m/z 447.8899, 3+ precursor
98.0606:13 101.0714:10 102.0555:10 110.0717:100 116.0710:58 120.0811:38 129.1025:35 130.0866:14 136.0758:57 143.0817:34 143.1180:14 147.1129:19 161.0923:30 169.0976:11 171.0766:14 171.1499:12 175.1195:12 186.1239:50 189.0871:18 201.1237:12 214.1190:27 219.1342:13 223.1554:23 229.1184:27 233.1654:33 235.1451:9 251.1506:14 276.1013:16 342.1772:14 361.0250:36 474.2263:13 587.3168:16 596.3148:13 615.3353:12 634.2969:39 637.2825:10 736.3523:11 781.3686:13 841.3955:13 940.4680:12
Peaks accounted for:
immonium Q 101.0714
immonium H 110.0717
immonium Y 136.0758
a2 161.0923
b2-H2O 171.0766
b2 189.0871
y3 342.1772
y7 841.3955
y8 940.4680
Proposed sequence: STNVVYQAHHVS (prob. 0.70)
Precursor neutral mass: 1340.648 Da

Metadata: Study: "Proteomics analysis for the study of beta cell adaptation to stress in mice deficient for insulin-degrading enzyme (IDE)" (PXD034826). The sample comes from Mus musculus. Sample details: strain: NOD; material: pancreatic islets. Digestion protease: trypsin. The spectra were recorded on timsTOF. Charge deconvolution was applied to those fragments whose charge was readable.